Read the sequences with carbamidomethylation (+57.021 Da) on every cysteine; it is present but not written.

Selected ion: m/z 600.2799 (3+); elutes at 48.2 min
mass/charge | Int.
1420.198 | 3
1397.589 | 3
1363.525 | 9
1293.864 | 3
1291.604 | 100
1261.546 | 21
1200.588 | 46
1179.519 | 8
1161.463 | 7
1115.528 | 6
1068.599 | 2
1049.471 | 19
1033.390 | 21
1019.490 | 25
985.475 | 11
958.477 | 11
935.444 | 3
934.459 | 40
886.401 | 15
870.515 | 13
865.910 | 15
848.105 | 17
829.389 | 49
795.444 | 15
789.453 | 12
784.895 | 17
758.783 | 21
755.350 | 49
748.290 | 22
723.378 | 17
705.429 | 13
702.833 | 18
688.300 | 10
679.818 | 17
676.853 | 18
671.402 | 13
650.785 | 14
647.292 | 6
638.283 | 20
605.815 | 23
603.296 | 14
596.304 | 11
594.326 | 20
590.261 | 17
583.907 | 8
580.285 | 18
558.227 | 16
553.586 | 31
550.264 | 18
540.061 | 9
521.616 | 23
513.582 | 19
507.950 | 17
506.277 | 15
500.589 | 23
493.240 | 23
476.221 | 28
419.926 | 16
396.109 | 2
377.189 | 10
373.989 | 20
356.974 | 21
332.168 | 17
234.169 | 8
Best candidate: AAFSMLEDFEM[Oxidation]NLHK [90%]
Theoretical neutral mass: 1797.8066 Da
Intensity explained: 23%
Backbone bonds with an ion: 5 of 14
Source protein: Regulator of cell morphogenesis and NO signaling (SAMN05444388_11232, A0A1M6ZMF3)
Taxon: Flavobacterium johnsoniae
Precursor neutral mass: 1797.818 Da
Fragment matches: 332.17 -> int(SML), 377.19 -> b4, 603.30 -> b6-H2O, 702.83 -> y11-H2O 2+, 755.35 -> y12 2+, 934.46 -> y7, 1049.47 -> y8, 1291.60 -> y10

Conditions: The biological material was derived from Flavobacterium johnsoniae. Proteolysis: trypsin. Acquisition was done on timsTOF Pro.